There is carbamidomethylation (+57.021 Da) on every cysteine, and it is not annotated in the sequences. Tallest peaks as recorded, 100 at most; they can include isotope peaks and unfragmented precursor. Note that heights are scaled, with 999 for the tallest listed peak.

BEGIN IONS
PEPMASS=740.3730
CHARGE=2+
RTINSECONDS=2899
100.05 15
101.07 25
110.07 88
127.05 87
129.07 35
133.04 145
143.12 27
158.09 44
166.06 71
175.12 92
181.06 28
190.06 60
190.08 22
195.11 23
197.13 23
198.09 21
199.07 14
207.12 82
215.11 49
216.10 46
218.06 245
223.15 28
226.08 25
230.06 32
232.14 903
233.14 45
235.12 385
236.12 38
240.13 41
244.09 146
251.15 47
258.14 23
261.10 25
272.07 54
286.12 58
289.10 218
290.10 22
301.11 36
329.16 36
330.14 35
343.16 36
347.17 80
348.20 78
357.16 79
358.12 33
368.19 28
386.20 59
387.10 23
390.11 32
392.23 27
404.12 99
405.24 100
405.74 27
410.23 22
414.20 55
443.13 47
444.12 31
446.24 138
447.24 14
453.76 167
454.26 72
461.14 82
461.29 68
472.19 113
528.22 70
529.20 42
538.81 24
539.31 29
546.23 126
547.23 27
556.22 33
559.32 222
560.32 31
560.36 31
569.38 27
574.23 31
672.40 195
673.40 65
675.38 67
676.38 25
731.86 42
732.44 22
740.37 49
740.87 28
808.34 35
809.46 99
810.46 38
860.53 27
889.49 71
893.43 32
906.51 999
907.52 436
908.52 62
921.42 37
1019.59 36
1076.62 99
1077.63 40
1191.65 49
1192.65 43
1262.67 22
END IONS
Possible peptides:
- CGADGLPHLIVDGR 0.99
Chemical formula: C62H102N20O20S
Theoretical neutral mass: 1478.7300 Da
Precursor error: +1.0 ppm
Share of listed intensity explained: 83%
Bond coverage: 12 of 13
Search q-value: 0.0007
Organism: Synechococcus sp.
Peptide ends: one end was not made by the enzyme
Residues the ladder does not order: C1-G2
Peaks accounted for: 101.07: internal GA-CO | 110.07: immonium H | 129.07: internal GA | 133.04: a1 | 158.09: y1-NH3 | 175.12: y1 | 190.06: a2 | 207.12: internal PH-CO | 215.11: y2-NH3 | 218.06: b2 | 223.15: internal HL-CO | 232.14: y2 | 233.14: y2 13C | 235.12: internal PH | 236.12: internal PH 13C | 244.09: internal GAD | 251.15: internal HL | 261.10: a3 | 289.10: b3 | 290.10: b3 13C | 301.11: internal GADG | 330.14: y3-NH3 | 347.17: y3 | 348.20: internal LPH | 404.12: b4 | 405.24: y7²⁺ | 405.74: y7²⁺ 13C | 443.13: b5-H2O | 446.24: y4 | 447.24: y4 13C | 453.76: y8²⁺ | 454.26: y8²⁺ 13C | 461.14: b5 | 461.29: internal LPHL | 538.81: y10²⁺ | 539.31: y10²⁺ 13C | 546.23: a6 | 547.23: a6 13C | 556.22: b6-H2O | 559.32: y5 | 560.32: y5 13C | 560.36: internal PHLIV | 574.23: b6 | 672.40: y6 | 673.40: y6 13C | 675.38: internal PHLIVD | 676.38: internal PHLIVD 13C | 731.86: p-NH3²⁺ | 740.37: p²⁺ | 740.87: p²⁺ 13C | 808.34: b8 | 809.46: y7 | 810.46: y7 13C | 889.49: y8-NH3 | 893.43: a9 | 906.51: y8 | 907.52: y8 13C | 908.52: y8 13C2 | 921.42: b9 | 1019.59: y9 | 1076.62: y10 | 1077.63: y10 13C | 1191.65: y11 | 1192.65: y11 13C

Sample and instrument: In terms of species, the sample is from Synechococcus elongatus PCC 7942 = FACHB-805. The sample: strain: PCC 7942; material: isolated thylakoid membranes; genotype: wild type; medium: BG11; treatment: growth light (40 µmol photons m-2 s-1); time: 14 days. The peptides come from proteins digested with trypsin. Note that the instrument was Q Exactive.